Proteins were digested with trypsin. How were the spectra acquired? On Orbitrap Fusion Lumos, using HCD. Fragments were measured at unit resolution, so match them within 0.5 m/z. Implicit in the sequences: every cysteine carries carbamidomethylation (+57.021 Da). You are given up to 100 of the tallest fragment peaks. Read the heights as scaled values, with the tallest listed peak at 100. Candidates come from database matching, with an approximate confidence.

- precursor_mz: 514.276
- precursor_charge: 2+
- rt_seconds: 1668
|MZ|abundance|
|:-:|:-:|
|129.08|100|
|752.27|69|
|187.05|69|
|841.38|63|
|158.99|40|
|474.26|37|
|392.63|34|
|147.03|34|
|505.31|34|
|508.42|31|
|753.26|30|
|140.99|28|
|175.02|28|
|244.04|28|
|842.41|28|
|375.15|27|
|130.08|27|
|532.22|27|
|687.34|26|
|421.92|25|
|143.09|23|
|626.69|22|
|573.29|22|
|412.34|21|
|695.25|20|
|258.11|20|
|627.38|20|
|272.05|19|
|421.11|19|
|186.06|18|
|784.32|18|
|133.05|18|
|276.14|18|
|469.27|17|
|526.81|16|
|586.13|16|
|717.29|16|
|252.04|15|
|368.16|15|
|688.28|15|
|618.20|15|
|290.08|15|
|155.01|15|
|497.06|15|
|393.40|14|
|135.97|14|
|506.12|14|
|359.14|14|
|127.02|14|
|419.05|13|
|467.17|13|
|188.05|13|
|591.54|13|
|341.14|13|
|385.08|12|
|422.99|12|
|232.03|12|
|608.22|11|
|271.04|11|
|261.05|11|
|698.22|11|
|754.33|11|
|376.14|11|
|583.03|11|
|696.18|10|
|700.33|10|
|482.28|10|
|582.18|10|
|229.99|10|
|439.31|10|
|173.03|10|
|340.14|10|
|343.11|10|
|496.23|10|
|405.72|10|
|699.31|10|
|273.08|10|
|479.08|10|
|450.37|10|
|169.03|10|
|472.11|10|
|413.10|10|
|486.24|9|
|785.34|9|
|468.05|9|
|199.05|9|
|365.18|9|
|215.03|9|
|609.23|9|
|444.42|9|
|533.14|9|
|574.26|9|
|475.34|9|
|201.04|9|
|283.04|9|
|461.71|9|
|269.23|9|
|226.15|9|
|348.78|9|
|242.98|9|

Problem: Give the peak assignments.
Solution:
129.08	y1-H2O
147.03	y1
158.99	a2
169.03	b2-H2O
187.05	b2
244.04	b3
258.11	y2-H2O
276.14	y2
341.14	b4
375.15	y3
392.63	y7²⁺
474.26	y4
475.34	y4 13C
505.31	parent-H2O²⁺
573.29	y5
574.26	y5 13C
687.34	y6
688.28	y6 13C
752.27	b8
753.26	b8 13C
784.32	y7
785.34	y7 13C
841.38	y8
842.41	y8 13C

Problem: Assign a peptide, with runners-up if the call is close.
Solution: GEGPNVVVEK, probability 99%

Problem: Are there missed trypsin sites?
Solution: Zero missed sites.

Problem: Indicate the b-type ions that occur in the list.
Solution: b2, b3, b4 and b8.

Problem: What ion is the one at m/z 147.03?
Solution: m/z 147.03, ion y1, the last residue (K), charge 1+.